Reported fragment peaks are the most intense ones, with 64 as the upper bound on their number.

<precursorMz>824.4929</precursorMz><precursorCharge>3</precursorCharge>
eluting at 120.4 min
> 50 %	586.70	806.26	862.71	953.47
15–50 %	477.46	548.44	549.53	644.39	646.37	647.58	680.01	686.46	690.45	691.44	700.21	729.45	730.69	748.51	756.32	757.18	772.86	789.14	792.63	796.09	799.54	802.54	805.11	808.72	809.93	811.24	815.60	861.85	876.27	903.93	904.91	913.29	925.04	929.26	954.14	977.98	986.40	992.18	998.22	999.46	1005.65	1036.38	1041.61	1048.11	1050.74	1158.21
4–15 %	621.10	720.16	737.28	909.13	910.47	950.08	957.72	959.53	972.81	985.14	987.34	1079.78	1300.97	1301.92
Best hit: [TMT6plex]-GDAK[TMT6plex]PEDNLLVLTVATK[TMT6plex]
Reliability: very strong, 98%
Modified residues: a TMT 6/10/11-plex tag on the N-terminus, a TMT 6/10/11-plex tag on K4 and a TMT 6/10/11-plex tag on K17; Elemental formula: C102[13C]12H194N23[15N]3O33; Precursor error: -1.9 ppm; Bonds covered: 7 of 16; Residues whose order the peaks leave open: D2-D7, N8-V11, T16-K17
What each peak is:
y2: 477.46
y3: 548.44
b7(2+): 586.70
y16(3+): 729.45
y5: 748.51
b11(2+): 806.26
y6: 861.85
b12(2+): 862.71
b13(2+): 913.29
b15(2+): 998.22
y10: 1300.97
y10 M+1: 1301.92

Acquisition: The sample under study is from Homo sapiens. Digestion of the proteins employed trypsin. Measured on Orbitrap Fusion Lumos (CID). Low-resolution MS/MS; allow 0.5 m/z on fragment masses.